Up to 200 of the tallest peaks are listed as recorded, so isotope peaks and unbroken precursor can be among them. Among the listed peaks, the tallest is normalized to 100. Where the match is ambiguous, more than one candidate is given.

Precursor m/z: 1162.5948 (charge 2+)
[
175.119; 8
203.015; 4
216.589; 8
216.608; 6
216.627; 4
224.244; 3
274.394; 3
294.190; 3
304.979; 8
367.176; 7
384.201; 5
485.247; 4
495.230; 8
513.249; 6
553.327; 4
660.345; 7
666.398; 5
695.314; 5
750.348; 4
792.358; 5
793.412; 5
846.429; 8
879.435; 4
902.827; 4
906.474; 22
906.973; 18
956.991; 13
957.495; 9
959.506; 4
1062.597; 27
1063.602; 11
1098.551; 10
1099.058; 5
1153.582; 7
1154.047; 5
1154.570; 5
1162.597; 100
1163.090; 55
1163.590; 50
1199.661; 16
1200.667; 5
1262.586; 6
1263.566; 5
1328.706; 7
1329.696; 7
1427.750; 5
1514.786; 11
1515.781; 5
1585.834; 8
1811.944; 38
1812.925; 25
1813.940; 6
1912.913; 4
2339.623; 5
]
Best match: AGPWTPEASVEHPEAVLQLHR (99%)
Modified residues: none | Elemental formula: C104H158N30O31 | Monoisotopic mass: 2323.1709 Da | Error: +1.8 ppm | Explained intensity: 43% | Bonds covered: 12 of 20 | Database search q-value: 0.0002 | Neutral mass: 2323.175 Da
Annotated peaks:
  175.119 y1
  553.327 y4
  666.398 y5
  1062.597 y9
  1199.661 y10
  1328.706 y11
  1427.750 y12
  1514.786 y13
  1585.834 y14
  793.412 y14++
  1811.944 y16
  906.474 y16++
  956.991 y17++
  1098.551 y19++
  513.249 b5
  1262.586 b12
  495.230 b5-H2O
  792.358 b8-H2O
  485.247 a5
  1153.582 p-H2O++
  906.973 y16++ M+1
  957.495 y17++ M+1
  1063.602 y9 M+1
  1099.058 y19++ M+1
  1200.667 y10 M+1
  1515.781 y13 M+1

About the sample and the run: Peptides were generated by digestion with trypsin. Recorded with HCD fragmentation (instrument: Q Exactive HF-X).